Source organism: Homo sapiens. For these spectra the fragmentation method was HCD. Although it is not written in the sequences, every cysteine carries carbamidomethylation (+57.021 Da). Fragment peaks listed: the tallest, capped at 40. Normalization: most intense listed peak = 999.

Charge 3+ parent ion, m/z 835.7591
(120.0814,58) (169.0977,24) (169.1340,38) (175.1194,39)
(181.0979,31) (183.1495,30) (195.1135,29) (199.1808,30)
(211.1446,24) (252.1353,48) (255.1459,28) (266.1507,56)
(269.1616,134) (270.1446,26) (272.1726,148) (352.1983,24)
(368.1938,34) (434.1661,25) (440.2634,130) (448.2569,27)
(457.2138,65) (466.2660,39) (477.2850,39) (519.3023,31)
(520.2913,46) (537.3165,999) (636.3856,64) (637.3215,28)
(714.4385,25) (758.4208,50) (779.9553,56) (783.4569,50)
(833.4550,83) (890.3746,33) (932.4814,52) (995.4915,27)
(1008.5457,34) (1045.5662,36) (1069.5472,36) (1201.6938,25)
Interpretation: PVPTAPAAGAPLMDFGNDFVPPAPR, 90%
Mods: none | Formula: C115H173N29O32S | Precursor error: +1.3 ppm | Share of listed intensity explained: 82% | Backbone bonds with an ion: 9 of 24 | From protein: Reticulon-4 (RTN4, Q9NQC3) | Residues: 67-91 | Protein's organism: Homo sapiens
Marked peaks:
| m/z | ion |
|---|---|
| 175.1194 | y1 +R |
| 272.1726 | y2 +P |
| 440.2634 | y4 +PA |
| 537.3165 | y5 +P |
| 269.1616 | y5(2+) |
| 636.3856 | y6 +V |
| 783.4569 | y7 +F |
| 1069.5472 | y10 +GND |
| 466.2660 | b5 |
| 833.4550 | b10 |
| 255.1459 | y2-17 |
| 520.2913 | y5-17 |
| 995.4915 | y9-17 |
| 448.2569 | b5-18 |
| 169.1340 | a2 |
| 169.0977 | int(AP) |
| 183.1495 | int(PL-28) |
| 195.1135 | int(PP) |
| 211.1446 | int(PL) |
| 252.1353 | int(PTA-18) |
| 266.1507 | int(PPA) |
| 270.1446 | int(PTA) |
| 368.1938 | int(PAAGA) |
| 434.1661 | int(DFGN) |
| 457.2138 | int(PLMD) |
| 120.0814 | immonium F |